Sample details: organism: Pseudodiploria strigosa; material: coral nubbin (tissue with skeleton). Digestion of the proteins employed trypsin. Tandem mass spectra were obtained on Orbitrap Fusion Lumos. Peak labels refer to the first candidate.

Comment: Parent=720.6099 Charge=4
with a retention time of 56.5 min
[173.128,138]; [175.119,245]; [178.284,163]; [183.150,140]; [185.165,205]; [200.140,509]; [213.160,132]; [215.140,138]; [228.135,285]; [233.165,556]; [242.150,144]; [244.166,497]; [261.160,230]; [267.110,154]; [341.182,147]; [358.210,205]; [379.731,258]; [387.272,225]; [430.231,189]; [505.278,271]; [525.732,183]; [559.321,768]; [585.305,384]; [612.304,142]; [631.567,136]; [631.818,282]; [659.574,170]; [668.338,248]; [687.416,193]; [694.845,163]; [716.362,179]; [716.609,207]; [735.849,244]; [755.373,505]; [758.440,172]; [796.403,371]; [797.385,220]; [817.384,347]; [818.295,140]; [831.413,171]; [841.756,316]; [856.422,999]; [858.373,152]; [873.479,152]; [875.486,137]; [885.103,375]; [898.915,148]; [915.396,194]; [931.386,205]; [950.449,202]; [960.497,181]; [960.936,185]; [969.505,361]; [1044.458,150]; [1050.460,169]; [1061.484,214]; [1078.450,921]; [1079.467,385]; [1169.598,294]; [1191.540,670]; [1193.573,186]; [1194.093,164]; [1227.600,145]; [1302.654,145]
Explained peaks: 175.119 y1+ +R; 387.272 y3+ +VL; 559.321 y5+ +GD; 687.416 y6+ +K; 379.731 y7++ +A; 873.479 y8+ +D; 841.756 y22+++; 631.567 y22++++; 228.135 b2+ +NL; 831.413 b14++; 1061.484 b18++; 200.140 a2+; 716.362 p-NH3++++; 631.818 y22++++ isotope; 716.609 p-NH3++++ isotope
Candidates, best first: {"NLEHDIQALRDQLDEESDAKGDVLR": "highly likely"}
Modifications: none; Theoretical neutral mass: 2878.4057 Da; Bond coverage: 9 of 24; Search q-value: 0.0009